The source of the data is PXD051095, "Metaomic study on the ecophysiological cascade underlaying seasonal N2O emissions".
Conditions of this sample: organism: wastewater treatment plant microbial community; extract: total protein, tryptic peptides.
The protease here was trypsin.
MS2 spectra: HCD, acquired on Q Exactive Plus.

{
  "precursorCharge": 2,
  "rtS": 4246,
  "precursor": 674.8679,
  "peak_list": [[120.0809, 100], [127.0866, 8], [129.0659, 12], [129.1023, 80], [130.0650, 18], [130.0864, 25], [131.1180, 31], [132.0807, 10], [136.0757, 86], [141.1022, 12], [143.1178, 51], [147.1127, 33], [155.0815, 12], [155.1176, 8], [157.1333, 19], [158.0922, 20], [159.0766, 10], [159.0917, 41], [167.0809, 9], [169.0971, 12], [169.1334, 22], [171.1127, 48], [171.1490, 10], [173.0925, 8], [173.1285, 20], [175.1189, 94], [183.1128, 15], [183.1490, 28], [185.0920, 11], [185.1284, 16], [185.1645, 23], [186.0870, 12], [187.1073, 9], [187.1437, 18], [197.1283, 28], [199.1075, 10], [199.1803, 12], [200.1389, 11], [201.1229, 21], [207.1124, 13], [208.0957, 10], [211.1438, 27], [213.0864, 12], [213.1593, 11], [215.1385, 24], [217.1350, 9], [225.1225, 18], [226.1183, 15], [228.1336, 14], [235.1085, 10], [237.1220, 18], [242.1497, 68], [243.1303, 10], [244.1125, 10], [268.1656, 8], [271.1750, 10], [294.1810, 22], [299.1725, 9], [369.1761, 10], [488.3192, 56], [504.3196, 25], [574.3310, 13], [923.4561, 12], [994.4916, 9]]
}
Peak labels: y1+ (175.1189) | y6+ (574.3310) | y9+ (923.4561) | y10+ (994.4916) | b2+ (171.1127) | b3+ (242.1497) | y1-NH3+ (158.0922) | a2+ (143.1178) | int. IGG (228.1336) | int. AIGG (299.1725) | immonium Y (136.0757)
Potential peptides:
1. GLALAYADAIGGTR	0.90
Molecular formula: C59H97N17O19; Mass error: +4.9 ppm; Intensity explained: 29%; Bond coverage: 6 of 13; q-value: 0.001; Protein match: Ketol-acid reductoisomerase (NADP(+)) (ilvC, R4Z453); Location: 167-180; Order not fixed by the main ion series: G1-L2, Y6-D8, A9-T13